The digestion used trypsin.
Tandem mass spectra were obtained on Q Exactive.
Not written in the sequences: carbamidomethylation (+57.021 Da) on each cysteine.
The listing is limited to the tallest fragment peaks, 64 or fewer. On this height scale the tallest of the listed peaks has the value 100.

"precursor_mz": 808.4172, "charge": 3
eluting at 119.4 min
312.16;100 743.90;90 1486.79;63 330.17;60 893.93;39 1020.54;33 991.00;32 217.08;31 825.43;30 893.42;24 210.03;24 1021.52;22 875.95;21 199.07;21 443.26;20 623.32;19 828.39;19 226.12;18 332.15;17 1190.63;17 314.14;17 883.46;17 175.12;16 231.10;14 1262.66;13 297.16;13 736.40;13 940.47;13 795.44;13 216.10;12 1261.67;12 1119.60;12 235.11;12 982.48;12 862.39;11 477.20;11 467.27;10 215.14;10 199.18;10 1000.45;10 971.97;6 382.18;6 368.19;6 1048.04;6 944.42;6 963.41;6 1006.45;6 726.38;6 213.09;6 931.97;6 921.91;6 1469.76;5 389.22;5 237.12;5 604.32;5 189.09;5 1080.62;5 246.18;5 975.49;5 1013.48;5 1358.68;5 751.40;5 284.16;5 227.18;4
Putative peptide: DTLITETYPQAAVHFLSFNQK, 0.90
Share of listed intensity explained: 63%
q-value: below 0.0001
Precursor neutral mass: 2422.230 Da
Residues whose order the peaks leave open: D1-T2, P9-Q10, S17-F18, N19-K21
Peak annotations: y3 = 389.22 | y5 = 623.32 | y6 = 736.40 | y7 = 883.46 | y8 = 1020.54 | y9 = 1119.60 | y10 = 1190.63 | y11 = 1261.67 | y13 = 1486.79 | y13++ = 743.90 | y14++ = 825.43 | y15++ = 875.95 | y16++ = 940.47 | y17++ = 991.00 | b2 = 217.08 | b3 = 330.17 | b4 = 443.26 | y13-NH3 = 1469.76 | y16-NH3++ = 931.97 | y17-NH3++ = 982.48 | b2-H2O = 199.07 | a2 = 189.09 | internal-LI-CO = 199.18 | internal-TE-H2O = 213.09 | internal-TL = 215.14 | internal-PQ = 226.12 | internal-LI = 227.18 | internal-TE = 231.10 | internal-SF = 235.11 | internal-PQA = 297.16 | internal-TET-H2O = 314.14 | internal-TET = 332.15 | internal-PQAA = 368.19 | internal-PQAAV = 467.27 | internal-PQAAVH = 604.32